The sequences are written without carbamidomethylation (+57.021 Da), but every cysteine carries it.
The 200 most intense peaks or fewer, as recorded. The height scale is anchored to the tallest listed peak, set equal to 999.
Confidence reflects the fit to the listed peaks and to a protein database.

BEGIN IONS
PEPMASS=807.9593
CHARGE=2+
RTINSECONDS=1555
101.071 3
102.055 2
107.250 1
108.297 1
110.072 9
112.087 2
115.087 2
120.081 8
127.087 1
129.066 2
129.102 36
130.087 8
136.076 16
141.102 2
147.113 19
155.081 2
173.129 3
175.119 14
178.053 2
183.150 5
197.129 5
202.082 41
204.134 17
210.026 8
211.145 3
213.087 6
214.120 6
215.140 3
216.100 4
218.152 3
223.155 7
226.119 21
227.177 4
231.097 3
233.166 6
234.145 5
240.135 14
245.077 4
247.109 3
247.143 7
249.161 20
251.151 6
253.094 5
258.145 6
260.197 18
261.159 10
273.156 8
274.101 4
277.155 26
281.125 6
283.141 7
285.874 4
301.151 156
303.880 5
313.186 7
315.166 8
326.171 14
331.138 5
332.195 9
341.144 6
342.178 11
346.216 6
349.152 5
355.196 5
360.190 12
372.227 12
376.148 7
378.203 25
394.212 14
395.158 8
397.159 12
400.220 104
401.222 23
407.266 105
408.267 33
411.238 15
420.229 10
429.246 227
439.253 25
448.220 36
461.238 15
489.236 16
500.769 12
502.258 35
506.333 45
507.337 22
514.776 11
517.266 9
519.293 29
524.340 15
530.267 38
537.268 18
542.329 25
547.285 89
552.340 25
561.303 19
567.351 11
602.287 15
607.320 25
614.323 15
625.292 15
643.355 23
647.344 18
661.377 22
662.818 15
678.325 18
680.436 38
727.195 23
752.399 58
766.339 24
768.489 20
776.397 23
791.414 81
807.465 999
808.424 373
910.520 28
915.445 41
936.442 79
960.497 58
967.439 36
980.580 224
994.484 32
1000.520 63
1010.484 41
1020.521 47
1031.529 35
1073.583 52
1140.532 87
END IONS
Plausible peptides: {"LYTEKPDLLLPQGK": "99%"}
PTMs: none
Elemental formula: C75H123N17O22
Explained intensity: 21%
Bonds covered: 10 of 13
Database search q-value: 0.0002
Precursor neutral mass: 1613.904 Da
Residues whose order the peaks leave open: L1-Y2, E4-K5, P6-D7
Peak identities: 147.113 -> y1, 204.134 -> y2, 332.195 -> y3, 429.246 -> y4, 542.329 -> y5, 768.489 -> y7, 980.580 -> y9, 277.155 -> b2, 378.203 -> b3, 960.497 -> b8, 1073.583 -> b9, 129.102 -> y1-H2O, 130.087 -> y1-NH3, 315.166 -> y3-NH3, 411.238 -> y4-H2O, 661.377 -> y12-NH3^2, 360.190 -> b3-H2O, 489.236 -> b4-H2O, 249.161 -> a2, 283.141 -> int. PQG, 326.171 -> int. PDL, 355.196 -> int. EKP, 439.253 -> int. PDLL, 552.340 -> int. PDLLL, 101.071 -> Q immonium, 102.055 -> E immonium, 136.076 -> Y immonium

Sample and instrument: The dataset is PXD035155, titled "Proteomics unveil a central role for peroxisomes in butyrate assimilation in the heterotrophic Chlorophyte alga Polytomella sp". Source organism: Polytomella sp. SAG 198.80. Conditions of this sample: strain: SAG 198.80; material: cells; medium: HBP medium with butyrate (1 gC/L); time: exponential growth phase. Protease used: trypsin. The spectra were recorded on Q Exactive HF.